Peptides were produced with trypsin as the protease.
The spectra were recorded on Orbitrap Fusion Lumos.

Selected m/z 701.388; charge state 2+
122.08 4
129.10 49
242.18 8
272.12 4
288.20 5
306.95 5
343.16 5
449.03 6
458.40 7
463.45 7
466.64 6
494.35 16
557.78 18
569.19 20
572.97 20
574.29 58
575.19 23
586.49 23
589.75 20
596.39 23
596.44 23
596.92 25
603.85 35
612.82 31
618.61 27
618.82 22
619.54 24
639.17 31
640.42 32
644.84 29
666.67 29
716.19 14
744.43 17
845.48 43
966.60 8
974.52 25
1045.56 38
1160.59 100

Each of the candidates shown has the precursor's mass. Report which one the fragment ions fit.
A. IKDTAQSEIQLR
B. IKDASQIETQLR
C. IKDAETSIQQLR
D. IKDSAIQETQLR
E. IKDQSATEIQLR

C, peptide IKDAETSIQQLR. Matched b and y ion counts: 5 for A, 6 for B, 8 for C, 5 for D and 5 for E.

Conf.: 0.99
Annotation:
242.18 → b2
288.20 → y2
644.84 → y11++
744.43 → y6
845.48 → y7
974.52 → y8
1045.56 → y9
1160.59 → y10